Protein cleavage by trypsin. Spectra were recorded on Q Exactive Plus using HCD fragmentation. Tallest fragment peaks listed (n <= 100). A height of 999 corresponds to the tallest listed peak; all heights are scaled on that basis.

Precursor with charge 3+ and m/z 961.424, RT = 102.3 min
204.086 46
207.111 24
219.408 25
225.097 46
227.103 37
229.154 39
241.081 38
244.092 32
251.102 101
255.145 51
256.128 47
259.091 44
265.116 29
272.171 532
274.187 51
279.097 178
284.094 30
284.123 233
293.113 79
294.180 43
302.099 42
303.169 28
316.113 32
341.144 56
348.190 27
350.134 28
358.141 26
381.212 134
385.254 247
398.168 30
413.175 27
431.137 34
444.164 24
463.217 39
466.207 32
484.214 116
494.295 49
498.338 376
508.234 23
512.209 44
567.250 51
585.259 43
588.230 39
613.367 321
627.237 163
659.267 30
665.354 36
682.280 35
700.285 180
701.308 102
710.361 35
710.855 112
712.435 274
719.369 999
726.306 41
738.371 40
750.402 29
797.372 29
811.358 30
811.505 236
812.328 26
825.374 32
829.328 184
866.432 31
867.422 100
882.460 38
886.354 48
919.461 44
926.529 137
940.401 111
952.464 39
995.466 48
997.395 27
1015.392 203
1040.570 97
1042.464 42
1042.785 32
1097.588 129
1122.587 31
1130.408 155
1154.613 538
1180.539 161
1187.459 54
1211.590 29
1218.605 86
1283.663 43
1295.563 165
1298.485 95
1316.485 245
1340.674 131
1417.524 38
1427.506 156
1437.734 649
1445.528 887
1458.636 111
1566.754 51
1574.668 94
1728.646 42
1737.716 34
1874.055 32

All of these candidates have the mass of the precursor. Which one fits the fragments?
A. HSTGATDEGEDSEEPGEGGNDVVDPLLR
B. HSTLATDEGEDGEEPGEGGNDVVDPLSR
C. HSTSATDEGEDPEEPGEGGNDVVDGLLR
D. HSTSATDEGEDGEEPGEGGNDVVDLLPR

D, sequence HSTSATDEGEDGEEPGEGGNDVVDLLPR. Count the b and y ions that match: 19 for A, 1 for B, 9 for C and 28 for D.

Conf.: 0.99
Fragment assignments: 719.369 (y14(2+)); 1445.528 (b14); 1437.734 (y14); 1154.613 (y11); 272.171 (y2); 498.338 (y4); 613.367 (y5); 712.435 (y6); 385.254 (y3); 1316.485 (b13); 811.505 (y7); 284.123 (internal EPG); 1015.392 (b10); 829.328 (b8); 700.285 (b7); 1427.506 (b14-H2O); 1130.408 (b11); 926.529 (y8); 1340.674 (y13); 1097.588 (y10); 484.214 (b5); 710.855 (y14-NH3(2+)); 1040.570 (y9); 1298.485 (b13-H2O); 341.144 (internal PGEG); 1187.459 (b12); 567.250 (b6-H2O); 255.145 (y2-NH3); 1566.754 (y15); 886.354 (b9); 225.097 (b2); 259.091 (internal EE); 512.209 (internal PGEGGN); 1283.663 (y12); 585.259 (b6); 1728.646 (b17); 302.099 (internal DEG); 241.081 (internal EE-H2O); 1417.524 (a14); 227.103 (internal EP); 682.280 (b7-H2O); 710.361 (y14-H2O(2+)); 431.137 (internal DEGE); 244.092 (internal GEG); 466.207 (b5-H2O); 316.113 (internal EGE); 398.168 (internal PGEGG); 413.175 (b4); 997.395 (b10-H2O)